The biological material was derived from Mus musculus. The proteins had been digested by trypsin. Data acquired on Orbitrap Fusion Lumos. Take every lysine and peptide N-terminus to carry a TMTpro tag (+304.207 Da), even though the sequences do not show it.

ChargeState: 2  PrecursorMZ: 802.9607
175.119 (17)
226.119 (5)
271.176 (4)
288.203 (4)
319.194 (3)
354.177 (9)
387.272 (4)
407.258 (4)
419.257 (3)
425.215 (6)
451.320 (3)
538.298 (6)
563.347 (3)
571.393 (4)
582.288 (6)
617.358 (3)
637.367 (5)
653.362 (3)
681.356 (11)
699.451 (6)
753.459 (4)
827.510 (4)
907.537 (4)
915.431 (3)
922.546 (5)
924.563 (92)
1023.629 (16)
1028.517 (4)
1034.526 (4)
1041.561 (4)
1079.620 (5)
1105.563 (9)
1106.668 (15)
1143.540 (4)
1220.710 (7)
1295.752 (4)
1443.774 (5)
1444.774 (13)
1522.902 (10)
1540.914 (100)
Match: NM(+31.99)VPQQALVIR
Est. probability: 90%
Mods: dioxidation on M2
Calculated mass: 1603.9041 Da
Cleavages seen: 10 of 10
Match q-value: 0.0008
Observed mass: 1603.907 Da
Order not fixed by the main ion series: none
Fragment matches: 175.12 y1 +R, 288.20 y2 +I, 387.27 y3 +V, 571.39 y5 +AL, 699.45 y6 +Q, 827.51 y7 +Q, 924.56 y8 +P, 1023.63 y9 +V, 419.26 b1 +N, 582.29 b2 +M(+31.99), 681.36 b3 +V, 1034.53 b6 +PQQ, 1105.56 b7 +A, 271.18 y2-NH3, 907.54 y8-NH3, 653.36 a3, 226.12 int(PQ), 354.18 int(PQQ), 425.22 int(PQQA), 538.30 int(PQQAL), 637.37 int(PQQALV)